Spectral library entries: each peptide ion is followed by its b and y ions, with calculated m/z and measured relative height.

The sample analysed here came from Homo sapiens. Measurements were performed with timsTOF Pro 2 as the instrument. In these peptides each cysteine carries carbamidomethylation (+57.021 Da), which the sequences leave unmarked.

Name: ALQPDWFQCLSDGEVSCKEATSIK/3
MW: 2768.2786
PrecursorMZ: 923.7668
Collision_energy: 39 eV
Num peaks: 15
313.187 100 b(3)
410.240 44 b(4)
525.267 61 b(5)
561.795 68 y(10) 2+
654.827 77 y(12) 2+
711.346 82 b(6)
712.340 42 y(13) 2+
892.414 75 y(16) 2+
956.443 55 y(17) 2+
1029.977 56 y(18) 2+
1122.582 34 y(10)
1123.017 42 y(19) 2+
1229.057 91 y(21) 2+
1259.588 40 b(10)
1293.086 42 y(22) 2+

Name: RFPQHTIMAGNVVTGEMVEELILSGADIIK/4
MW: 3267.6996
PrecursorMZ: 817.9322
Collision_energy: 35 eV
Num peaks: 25
488.308 35 y(4)
529.288 36 b(4)
559.345 45 y(5)
570.293 50 b(10) 2+
616.366 63 y(6)
627.314 56 b(11) 2+
676.848 67 b(12) 2+
703.398 100 y(7)
726.382 25 b(13) 2+
816.483 73 y(8)
869.938 51 b(16) 2+
880.479 23 b(7)
929.567 27 y(9)
935.459 38 b(17) 2+
984.993 81 b(18) 2+
1042.651 27 y(10)
1049.514 40 b(19) 2+
1114.035 33 b(20) 2+
1170.577 50 b(21) 2+
1171.693 24 y(11)
1227.119 36 b(22) 2+
1251.663 34 y(24) 2+
1300.736 35 y(12)
1352.689 15 b(12)
1609.827 22 b(15)

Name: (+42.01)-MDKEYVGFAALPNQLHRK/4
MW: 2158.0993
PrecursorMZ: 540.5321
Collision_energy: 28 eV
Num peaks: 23
303.214 88 y(2)
341.211 80 y(5) 2+
440.273 55 y(3)
446.759 89 y(7) 2+
503.301 70 y(8) 2+
538.820 93 y(9) 2+
542.244 70 b(9) 2+
546.223 54 b(4)
553.357 54 y(4)
574.338 81 y(10) 2+
647.873 90 y(11) 2+
676.383 100 y(12) 2+
681.415 63 y(5)
709.286 87 b(5)
795.458 43 y(6)
803.882 7 b(14) 2+
808.355 63 b(6)
865.376 38 b(7)
892.511 83 y(7)
1005.595 34 y(8)
1012.444 39 b(8)
1147.669 41 y(10)
1154.519 59 b(10)

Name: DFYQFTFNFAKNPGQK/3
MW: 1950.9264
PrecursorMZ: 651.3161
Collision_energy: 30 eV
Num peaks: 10
429.246 59 y(4)
502.270 74 y(9) 2+
543.289 68 y(5)
554.225 67 b(4)
575.804 100 y(10) 2+
626.328 91 y(11) 2+
671.383 41 y(6)
699.862 59 y(12) 2+
763.891 63 y(13) 2+
845.423 77 y(14) 2+

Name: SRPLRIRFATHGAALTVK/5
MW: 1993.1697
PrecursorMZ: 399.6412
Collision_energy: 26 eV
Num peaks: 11
347.229 89 y(3)
454.277 15 b(4)
460.313 61 y(4)
531.350 68 y(5)
549.338 88 b(9) 2+
599.862 100 b(10) 2+
659.409 51 y(7)
668.391 75 b(11) 2+
696.902 73 b(12) 2+
723.462 50 b(6)
767.939 77 b(14) 2+

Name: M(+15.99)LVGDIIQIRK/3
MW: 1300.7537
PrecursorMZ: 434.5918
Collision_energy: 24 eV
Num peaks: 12
329.224 78 y(5) 2+
360.195 51 b(3)
385.766 71 y(6) 2+
416.298 31 y(3)
471.790 71 y(8) 2+
521.324 73 y(9) 2+
532.244 68 b(5)
544.357 100 y(4)
577.866 34 y(10) 2+
645.328 60 b(6)
657.441 40 y(5)
942.573 45 y(8)

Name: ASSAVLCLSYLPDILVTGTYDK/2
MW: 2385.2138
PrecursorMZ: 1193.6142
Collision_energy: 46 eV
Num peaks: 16
425.203 58 y(3)
529.298 44 b(6)
583.272 86 y(5)
684.320 61 y(6)
689.329 71 b(7)
783.388 85 y(7)
802.413 62 b(8)
889.445 65 b(9)
896.472 100 y(8)
1052.508 54 b(10)
1165.592 60 b(11)
1221.636 24 y(11)
1334.720 39 y(12)
1377.672 81 b(13)
1497.784 39 y(13)
1584.816 62 y(14)

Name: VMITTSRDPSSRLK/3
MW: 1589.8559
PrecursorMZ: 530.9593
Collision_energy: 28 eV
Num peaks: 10
344.200 35 b(3)
445.248 25 b(4)
503.330 45 y(4)
573.815 48 y(10) 2+
624.339 66 y(11) 2+
680.881 100 y(12) 2+
687.415 36 y(6)
746.401 46 y(13) 2+
789.429 42 b(7)
904.456 21 b(8)

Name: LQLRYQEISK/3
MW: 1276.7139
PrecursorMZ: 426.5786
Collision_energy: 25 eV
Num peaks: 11
234.145 24 y(2)
347.229 47 y(3)
462.251 79 y(7) 2+
476.271 33 y(4)
518.793 100 y(8) 2+
582.822 52 y(9) 2+
604.330 21 y(5)
674.398 10 b(5)
767.393 9 y(6)
802.457 37 b(6)
931.500 24 b(7)

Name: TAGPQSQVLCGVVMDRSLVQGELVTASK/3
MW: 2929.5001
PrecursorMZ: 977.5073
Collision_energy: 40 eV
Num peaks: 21
542.257 37 b(6)
618.382 48 y(6)
670.315 45 b(7)
747.425 6 y(7)
769.384 45 b(8)
804.446 59 y(8)
817.433 71 y(15) 2+
866.967 100 y(16) 2+
882.468 36 b(9)
932.505 44 y(9)
1000.009 29 b(19) 2+
1025.027 83 y(19) 2+
1042.499 34 b(10)
1081.569 80 y(20) 2+
1099.520 28 b(11)
1131.103 59 y(21) 2+
1195.133 16 y(22) 2+
1198.589 32 b(12)
1238.649 40 y(23) 2+
1297.657 29 b(13)
1392.705 50 b(27) 2+

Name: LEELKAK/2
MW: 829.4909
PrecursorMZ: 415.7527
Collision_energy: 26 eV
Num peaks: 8
218.150 70 y(2)
243.134 86 b(2)
346.245 49 y(3)
372.177 72 b(3)
459.329 70 y(4)
485.261 100 b(4)
588.372 73 y(5)
717.414 61 y(6)